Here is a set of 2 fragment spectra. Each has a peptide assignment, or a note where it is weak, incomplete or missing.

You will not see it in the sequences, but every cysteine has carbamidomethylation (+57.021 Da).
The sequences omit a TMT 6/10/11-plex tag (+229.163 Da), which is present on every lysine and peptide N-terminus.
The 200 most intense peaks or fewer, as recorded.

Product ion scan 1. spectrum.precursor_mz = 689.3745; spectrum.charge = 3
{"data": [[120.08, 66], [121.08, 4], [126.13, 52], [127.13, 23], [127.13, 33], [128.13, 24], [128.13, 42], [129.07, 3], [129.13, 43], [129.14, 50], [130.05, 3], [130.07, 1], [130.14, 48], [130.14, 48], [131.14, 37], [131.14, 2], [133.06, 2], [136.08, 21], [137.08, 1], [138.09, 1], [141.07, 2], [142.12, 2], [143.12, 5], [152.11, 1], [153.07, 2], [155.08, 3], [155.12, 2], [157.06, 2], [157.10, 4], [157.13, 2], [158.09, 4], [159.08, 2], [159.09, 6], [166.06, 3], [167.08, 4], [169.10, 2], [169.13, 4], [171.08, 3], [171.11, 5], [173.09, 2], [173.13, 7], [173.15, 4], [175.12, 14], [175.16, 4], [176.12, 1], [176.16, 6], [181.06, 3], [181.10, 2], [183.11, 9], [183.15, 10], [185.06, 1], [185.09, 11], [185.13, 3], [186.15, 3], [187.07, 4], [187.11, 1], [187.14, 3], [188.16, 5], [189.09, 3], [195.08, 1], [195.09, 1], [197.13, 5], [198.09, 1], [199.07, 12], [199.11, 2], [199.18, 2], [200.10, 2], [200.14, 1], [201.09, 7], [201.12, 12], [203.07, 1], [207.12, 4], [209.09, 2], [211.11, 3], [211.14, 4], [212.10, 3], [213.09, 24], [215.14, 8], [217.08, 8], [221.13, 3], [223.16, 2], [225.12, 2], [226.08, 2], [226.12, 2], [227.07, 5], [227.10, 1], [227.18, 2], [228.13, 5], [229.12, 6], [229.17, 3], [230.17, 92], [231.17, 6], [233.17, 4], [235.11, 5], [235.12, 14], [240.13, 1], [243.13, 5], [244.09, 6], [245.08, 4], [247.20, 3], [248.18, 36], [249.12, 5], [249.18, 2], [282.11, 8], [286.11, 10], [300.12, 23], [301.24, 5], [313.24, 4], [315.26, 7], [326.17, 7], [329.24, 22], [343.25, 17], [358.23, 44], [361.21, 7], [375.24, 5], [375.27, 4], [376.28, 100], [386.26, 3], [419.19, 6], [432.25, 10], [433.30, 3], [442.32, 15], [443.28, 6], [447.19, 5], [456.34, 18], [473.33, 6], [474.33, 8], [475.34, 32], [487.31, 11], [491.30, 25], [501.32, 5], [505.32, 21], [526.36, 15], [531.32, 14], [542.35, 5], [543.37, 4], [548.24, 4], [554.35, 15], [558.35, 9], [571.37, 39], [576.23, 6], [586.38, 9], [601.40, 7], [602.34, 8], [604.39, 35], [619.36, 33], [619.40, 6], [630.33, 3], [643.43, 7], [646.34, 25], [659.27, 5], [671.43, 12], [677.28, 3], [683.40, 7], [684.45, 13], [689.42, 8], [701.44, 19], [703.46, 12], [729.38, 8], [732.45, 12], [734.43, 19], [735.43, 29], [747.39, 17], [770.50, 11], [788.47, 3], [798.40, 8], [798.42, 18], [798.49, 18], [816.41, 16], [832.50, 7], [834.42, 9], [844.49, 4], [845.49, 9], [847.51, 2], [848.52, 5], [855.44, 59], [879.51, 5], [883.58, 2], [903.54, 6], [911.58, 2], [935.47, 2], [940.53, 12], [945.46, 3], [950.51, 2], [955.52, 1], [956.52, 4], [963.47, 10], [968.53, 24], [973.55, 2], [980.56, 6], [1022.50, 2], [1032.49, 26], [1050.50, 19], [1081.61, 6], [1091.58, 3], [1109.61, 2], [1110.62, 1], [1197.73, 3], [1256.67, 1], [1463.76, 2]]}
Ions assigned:
- y(1) +R, 175.12
- y(3) +SL, 375.24
- y(5) +IL, 601.40
- y(8) +GGE, 844.49
- b(1) +L, 343.25
- b(2) +I, 456.34
- b(3) +Y, 619.40
- b(4) +D, 734.43
- b(5) +L, 847.51
- b(7) +ED, 1091.58
- y(1)-NH3, 158.09
- y(9)-H2O, 955.52
- a(1), 315.26
- imm(Y), 136.08
- intact tag, 230.17
- tag reporter, 126.13
- tag reporter, 127.13
- tag reporter, 127.13
- tag reporter, 128.13
- tag reporter, 128.13
- tag reporter, 129.13
- tag reporter, 129.14
- tag reporter, 130.14
- tag reporter, 130.14
- tag reporter, 131.14
- tag reporter, 131.14
- imm(Y) isotope, 137.08
- y(1) isotope, 176.12
- intact tag isotope, 231.17
- b(4) isotope, 735.43
- y(8) isotope, 845.49
- b(5) isotope, 848.52
- y(9)-H2O isotope, 956.52
Assignment: LIYDLEDQ(+0.98)GGEILSLR picked at isotope +2 - low, 50% / another sequence or form - low, 50%

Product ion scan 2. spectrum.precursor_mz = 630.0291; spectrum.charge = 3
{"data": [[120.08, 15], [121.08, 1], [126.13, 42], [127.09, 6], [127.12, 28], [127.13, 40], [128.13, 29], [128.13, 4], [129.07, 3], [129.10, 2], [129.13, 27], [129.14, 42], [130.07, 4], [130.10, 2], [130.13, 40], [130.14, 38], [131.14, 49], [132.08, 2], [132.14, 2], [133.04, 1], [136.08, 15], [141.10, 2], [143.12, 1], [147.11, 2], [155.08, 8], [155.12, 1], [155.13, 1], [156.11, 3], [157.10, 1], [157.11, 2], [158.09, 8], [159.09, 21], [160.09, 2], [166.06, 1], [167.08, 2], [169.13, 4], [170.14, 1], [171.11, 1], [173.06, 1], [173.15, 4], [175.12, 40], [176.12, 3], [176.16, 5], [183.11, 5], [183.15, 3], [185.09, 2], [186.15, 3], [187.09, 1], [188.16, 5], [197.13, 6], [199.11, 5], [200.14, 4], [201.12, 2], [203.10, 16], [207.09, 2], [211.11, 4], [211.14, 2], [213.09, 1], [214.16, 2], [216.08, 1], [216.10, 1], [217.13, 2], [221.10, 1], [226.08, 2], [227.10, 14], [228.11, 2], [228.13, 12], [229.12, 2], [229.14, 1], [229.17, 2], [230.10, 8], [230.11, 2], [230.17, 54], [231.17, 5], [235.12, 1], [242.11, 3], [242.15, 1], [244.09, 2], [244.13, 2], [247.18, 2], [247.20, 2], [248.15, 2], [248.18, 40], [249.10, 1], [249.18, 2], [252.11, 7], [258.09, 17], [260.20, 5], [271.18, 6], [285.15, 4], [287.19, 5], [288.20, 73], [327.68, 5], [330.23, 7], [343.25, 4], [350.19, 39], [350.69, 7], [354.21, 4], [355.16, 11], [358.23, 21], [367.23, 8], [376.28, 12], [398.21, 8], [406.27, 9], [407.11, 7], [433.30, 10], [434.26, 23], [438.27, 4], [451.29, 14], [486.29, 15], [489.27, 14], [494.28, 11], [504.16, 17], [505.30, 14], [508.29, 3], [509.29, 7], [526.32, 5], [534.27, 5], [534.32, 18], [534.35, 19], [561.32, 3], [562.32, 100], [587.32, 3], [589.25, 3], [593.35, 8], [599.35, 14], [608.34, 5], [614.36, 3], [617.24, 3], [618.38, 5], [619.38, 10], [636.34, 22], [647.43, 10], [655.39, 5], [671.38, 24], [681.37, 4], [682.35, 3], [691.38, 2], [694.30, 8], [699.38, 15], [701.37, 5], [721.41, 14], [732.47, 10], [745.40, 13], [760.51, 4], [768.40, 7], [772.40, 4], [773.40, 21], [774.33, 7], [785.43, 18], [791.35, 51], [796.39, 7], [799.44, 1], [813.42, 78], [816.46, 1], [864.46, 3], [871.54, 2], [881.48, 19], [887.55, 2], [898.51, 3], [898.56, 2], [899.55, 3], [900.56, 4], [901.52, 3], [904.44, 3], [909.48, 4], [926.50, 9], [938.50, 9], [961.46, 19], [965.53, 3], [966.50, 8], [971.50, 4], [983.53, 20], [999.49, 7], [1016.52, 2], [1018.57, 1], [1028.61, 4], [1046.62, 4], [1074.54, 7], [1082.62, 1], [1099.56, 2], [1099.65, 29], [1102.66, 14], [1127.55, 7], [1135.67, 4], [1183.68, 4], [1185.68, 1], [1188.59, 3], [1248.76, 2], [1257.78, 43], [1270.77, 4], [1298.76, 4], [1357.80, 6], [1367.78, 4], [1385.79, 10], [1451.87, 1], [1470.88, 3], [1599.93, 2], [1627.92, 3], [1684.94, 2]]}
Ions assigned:
- y(1) +K, 376.28
- y(2) +G, 433.30
- y(3) +T, 534.35
- y(4) +I, 647.43
- y(5) +L, 760.51
- b(1) +Q, 358.23
- b(2) +M, 489.27
- b(3) +F, 636.34
- b(4) +H, 773.40
- b(6) +PE, 999.49
- b(7) +Q, 1127.55
- y(6)-NH3, 871.54
- y(10)-NH3++, 691.38
- a(1), 330.23
- a(3), 608.34
- a(4), 745.40
- a(6), 971.50
- a(7), 1099.56
- imm(F), 120.08
- intact tag, 230.17
- tag reporter, 126.13
- tag reporter, 127.12
- tag reporter, 127.13
- tag reporter, 128.13
- tag reporter, 128.13
- tag reporter, 129.13
- tag reporter, 129.14
- tag reporter, 130.13
- tag reporter, 130.14
- tag reporter, 131.14
- imm(F) isotope, 121.08
- tag reporter isotope, 132.14
- intact tag isotope, 231.17
Assignment: QMFHPEQLITGK picked at isotope +1 - fairly high, 90%
Modified residues: only the fixed ones

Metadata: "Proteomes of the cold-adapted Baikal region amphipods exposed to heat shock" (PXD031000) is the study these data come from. The peptides come from proteins digested with trypsin. The instrument in this experiment was Q Exactive. Note that fragments of known charge are reported as if singly charged.